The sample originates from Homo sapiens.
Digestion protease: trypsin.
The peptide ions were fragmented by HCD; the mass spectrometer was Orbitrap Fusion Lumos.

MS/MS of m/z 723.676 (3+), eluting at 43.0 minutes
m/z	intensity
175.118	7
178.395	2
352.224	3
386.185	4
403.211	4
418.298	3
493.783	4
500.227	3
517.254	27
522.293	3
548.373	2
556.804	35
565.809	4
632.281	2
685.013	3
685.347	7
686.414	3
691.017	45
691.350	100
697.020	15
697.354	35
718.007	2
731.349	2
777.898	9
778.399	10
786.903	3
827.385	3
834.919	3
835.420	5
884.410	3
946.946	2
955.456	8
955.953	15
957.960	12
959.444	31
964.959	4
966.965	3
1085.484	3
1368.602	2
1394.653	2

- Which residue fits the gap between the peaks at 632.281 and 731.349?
  The two peaks differ by 99.068; this matches valine (V), residue mass 99.068.

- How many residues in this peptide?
  Its length is 16 residues.

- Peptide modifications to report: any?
  Affirmative: a TMTpro tag on the N-terminus and phosphorylation on S8.

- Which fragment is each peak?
  y1 = 175.118, b3++ = 352.224, y3-NH3 = 386.185, y3 = 403.211, b1 = 418.298, b6++ = 493.783, y4-NH3 = 500.227, y4 = 517.254, b7++ = 522.293, b8-H3PO4++ = 556.804, y5 = 632.281, b3-NH3 = 686.414, prec-H3PO4+++ = 691.017, prec-H3PO4+++ isotope = 691.350, y6 = 731.349, b12-H3PO4++ = 777.898, b12-H3PO4++ isotope = 778.399, b13-H3PO4++ = 834.919, b13-H3PO4++ isotope = 835.420, y8 = 959.444, y10-H3PO4 = 1085.484, y13-H3PO4 = 1368.602

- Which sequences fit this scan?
  [+304.2071]-IERPGEGS[+79.9663]PMVDNPMR (firm, 99%)

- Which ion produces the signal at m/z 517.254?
  The annotation at m/z 517.254 is y4, which stands for the last 4 residues (NPMR), charge 1+.

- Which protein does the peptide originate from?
  E3 ubiquitin-protein ligase UHRF1 (UHRF1, Q96T88), residues 280 to 295.

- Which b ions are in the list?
  b1, b3, b6 and b7.